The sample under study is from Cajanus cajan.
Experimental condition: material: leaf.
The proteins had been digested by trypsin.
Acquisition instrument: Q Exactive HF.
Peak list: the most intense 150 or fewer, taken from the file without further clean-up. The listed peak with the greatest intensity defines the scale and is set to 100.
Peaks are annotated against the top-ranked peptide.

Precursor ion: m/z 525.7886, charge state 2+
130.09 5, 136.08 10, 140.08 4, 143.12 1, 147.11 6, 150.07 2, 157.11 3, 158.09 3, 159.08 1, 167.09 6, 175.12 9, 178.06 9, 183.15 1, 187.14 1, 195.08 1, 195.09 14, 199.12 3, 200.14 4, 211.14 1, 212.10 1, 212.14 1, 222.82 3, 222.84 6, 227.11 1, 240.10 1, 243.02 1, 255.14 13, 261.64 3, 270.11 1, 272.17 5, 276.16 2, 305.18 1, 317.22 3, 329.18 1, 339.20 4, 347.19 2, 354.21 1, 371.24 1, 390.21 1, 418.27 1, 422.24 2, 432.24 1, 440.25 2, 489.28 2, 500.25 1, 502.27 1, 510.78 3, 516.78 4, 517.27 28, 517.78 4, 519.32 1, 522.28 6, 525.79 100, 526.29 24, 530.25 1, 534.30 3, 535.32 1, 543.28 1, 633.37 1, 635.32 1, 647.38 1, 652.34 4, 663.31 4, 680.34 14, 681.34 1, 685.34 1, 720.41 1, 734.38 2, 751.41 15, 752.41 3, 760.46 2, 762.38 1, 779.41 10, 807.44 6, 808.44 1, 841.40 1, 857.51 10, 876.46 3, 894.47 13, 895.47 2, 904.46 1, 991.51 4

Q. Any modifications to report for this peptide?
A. Nope.

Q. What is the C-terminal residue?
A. R, that is, arginine.

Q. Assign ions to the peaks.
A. immonium Y = 136.08 | y1-H2O = 157.11 | y1-NH3 = 158.09 | y1 = 175.12 | b2-NH3 = 227.11 | y2-NH3 = 255.14 | y2 = 272.17 | y3-NH3 = 354.21 | y3 = 371.24 | a5 = 489.28 | b5-NH3 = 500.25 | precursor-H2O++ = 516.78 | b5 = 517.27 | precursor++ = 525.79 | precursor++ M+1 = 526.29 | y4 = 534.30 | y5 = 633.37 | a6 = 652.34 | b6-NH3 = 663.31 | b6 = 680.34 | b6 M+1 = 681.34 | y6 = 720.41 | a7 = 751.41 | a7 M+1 = 752.41 | b7-NH3 = 762.38 | b7 = 779.41 | y7 = 807.44 | y7 M+1 = 808.44 | b8 = 876.46 | y8 = 894.47 | y8 M+1 = 895.47

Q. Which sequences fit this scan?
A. RSSSVYVPR
Confidence in the match: 0.99
Close rivals: -

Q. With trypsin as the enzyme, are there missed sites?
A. 1 missed, following R1.